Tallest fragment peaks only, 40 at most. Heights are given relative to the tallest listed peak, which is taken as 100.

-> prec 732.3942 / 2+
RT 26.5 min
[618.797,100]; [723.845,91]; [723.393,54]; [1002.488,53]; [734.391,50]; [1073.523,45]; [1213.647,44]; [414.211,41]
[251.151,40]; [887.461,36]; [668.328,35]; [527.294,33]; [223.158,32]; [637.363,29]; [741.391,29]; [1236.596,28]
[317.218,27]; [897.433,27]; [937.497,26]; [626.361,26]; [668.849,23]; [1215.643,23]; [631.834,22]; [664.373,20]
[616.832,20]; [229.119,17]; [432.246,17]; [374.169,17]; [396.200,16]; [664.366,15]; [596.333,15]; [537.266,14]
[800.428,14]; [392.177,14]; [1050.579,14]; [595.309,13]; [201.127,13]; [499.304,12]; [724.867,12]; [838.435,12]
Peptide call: HLYLVDKYDIGK
Estimated confidence: very strong
Could also be: none
PTMs: none
Chemical formula: C69H106N16O19
Error: -5.6 ppm
Matched intensity: 37%
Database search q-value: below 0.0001
Order taken from the database: H1-L2, I10-K12
Peaks accounted for:
223.158 → a2
251.151 → b2
317.218 → y3
396.200 → b3-18
414.211 → b3
432.246 → y4
499.304 → a4
527.294 → b4
595.309 → y5
626.361 → b5
723.393 → y6
741.391 → b6
838.435 → y7
937.497 → y8
1050.579 → y9
1213.647 → y10

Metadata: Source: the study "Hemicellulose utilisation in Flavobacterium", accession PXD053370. Sample source (organism): Flavobacterium sp. F52. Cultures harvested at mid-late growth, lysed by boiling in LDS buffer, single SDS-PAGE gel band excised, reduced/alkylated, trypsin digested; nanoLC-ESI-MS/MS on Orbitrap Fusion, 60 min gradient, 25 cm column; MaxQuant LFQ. Recorded for this sample: strain: DSM2064 (UW101); material: whole cells; medium: minimal A medium with glucose. Proteolysis: trypsin. The data come from Orbitrap Fusion.